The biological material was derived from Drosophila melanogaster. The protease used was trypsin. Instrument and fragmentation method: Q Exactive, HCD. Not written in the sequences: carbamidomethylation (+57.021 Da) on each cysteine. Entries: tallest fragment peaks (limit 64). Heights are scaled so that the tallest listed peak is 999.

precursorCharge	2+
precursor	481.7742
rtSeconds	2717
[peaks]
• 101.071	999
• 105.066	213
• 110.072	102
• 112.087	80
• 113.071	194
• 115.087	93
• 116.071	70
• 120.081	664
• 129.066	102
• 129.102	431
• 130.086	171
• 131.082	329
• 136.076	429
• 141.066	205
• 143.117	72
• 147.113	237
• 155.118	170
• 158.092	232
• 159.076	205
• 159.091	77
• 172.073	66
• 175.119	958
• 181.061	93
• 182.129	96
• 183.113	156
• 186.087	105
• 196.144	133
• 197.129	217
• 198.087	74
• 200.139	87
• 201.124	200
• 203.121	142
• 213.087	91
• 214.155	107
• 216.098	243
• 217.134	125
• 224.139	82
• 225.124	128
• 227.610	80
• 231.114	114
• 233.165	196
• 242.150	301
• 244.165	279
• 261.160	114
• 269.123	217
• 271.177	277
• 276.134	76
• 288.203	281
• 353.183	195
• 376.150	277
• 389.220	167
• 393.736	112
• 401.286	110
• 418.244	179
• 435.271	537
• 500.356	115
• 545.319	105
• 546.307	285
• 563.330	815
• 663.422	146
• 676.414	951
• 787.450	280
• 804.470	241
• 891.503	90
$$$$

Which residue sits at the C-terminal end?
Residue: arginine (R).

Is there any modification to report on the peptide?
Modifications to report: none.

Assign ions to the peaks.
175.119  y1
288.203  y2
435.271  y3
563.330  y4
676.414  y5
804.470  y6
891.503  y7
159.076  b2
158.092  y1-NH3
271.177  y2-NH3
418.244  y3-NH3
545.319  y4-H2O
546.307  y4-NH3
787.450  y6-NH3
141.066  b2-H2O
269.123  b3-H2O
131.082  a2
198.087  SQ-H2O internal
214.155  QL-CO internal
216.098  SQ internal
233.165  FI-CO internal
242.150  QL internal
261.160  FI internal
276.134  QF internal
389.220  LQF internal
101.071  imm(Q)
112.087  imm(R-NH3)
120.081  imm(F)

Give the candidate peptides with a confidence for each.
{"ASQLQFIR": "99%"}

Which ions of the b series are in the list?
b2.

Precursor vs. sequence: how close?
The error is -0.7 ppm relative to the theoretical m/z of 481.7745.

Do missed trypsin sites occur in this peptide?
Missed cleavages: none.

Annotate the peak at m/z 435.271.
Assignment for m/z 435.271: y3, i.e. the last 3 residues (FIR), charge 1+.